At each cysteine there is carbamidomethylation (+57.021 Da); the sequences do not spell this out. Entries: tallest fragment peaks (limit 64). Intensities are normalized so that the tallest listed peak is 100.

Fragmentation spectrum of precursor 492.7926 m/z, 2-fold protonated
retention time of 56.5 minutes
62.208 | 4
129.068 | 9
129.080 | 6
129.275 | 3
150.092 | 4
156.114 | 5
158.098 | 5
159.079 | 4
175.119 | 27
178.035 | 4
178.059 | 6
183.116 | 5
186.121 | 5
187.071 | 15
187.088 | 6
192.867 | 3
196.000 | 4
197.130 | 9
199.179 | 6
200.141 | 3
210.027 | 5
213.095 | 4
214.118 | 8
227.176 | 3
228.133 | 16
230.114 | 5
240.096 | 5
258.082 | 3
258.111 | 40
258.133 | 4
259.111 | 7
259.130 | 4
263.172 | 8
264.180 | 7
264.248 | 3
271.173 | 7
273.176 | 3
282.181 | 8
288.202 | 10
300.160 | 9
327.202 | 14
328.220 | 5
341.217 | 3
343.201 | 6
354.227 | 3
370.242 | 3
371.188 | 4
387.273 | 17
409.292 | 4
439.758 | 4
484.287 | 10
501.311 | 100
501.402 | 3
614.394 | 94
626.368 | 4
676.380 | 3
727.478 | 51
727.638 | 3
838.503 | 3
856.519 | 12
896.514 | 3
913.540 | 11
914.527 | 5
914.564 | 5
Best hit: AGELINVLR (99%)
Chemical formula: C43H77N13O13 | Calculated mass: 983.5764 Da | Error: -5.8 ppm | Explained intensity: 73% | Bond coverage: 8 of 8 | Taxon: Chlamydomonas reinhardtii
Interpreted peaks:
62.208 | 4 (unknown)
129.068 | 9 (b2+)
129.080 | 6 (unknown)
129.275 | 3 (unknown)
150.092 | 4 (unknown)
156.114 | 5 (unknown)
158.098 | 5 (unknown)
159.079 | 4 (unknown)
175.119 | 27 (y1+)
178.035 | 4 (unknown)
178.059 | 6 (unknown)
183.116 | 5 (unknown)
186.121 | 5 (int NV-CO)
187.071 | 15 (int GE)
187.088 | 6 (unknown)
192.867 | 3 (unknown)
196.000 | 4 (unknown)
197.130 | 9 (unknown)
199.179 | 6 (int LI-CO)
200.141 | 3 (unknown)
210.027 | 5 (unknown)
213.095 | 4 (unknown)
214.118 | 8 (int NV)
227.176 | 3 (int LI)
228.133 | 16 (int IN)
230.114 | 5 (a3+)
240.096 | 5 (b3-H2O+)
258.082 | 3 (unknown)
258.111 | 40 (b3+)
258.133 | 4 (unknown)
259.111 | 7 (unknown)
259.130 | 4 (unknown)
263.172 | 8 (unknown)
264.180 | 7 (unknown)
264.248 | 3 (unknown)
271.173 | 7 (y2-NH3+)
273.176 | 3 (unknown)
282.181 | 8 (unknown)
288.202 | 10 (y2+)
300.160 | 9 (unknown)
327.202 | 14 (int INV)
328.220 | 5 (unknown)
341.217 | 3 (int LIN)
343.201 | 6 (unknown)
354.227 | 3 (unknown)
370.242 | 3 (y3-NH3+)
371.188 | 4 (b4+)
387.273 | 17 (y3+)
409.292 | 4 (unknown)
439.758 | 4 (unknown)
484.287 | 10 (parent-NH3++)
501.311 | 100 (y4+)
501.402 | 3 (unknown)
614.394 | 94 (y5+)
626.368 | 4 (unknown)
676.380 | 3 (unknown)
727.478 | 51 (y6+)
727.638 | 3 (unknown)
838.503 | 3 (y7-H2O+)
856.519 | 12 (y7+)
896.514 | 3 (y8-NH3+)
913.540 | 11 (y8+)
914.527 | 5 (unknown)
914.564 | 5 (unknown)

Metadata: The specimen is from Chlamydomonas reinhardtii. The proteins were cleaved with trypsin. MS/MS acquired on maXis.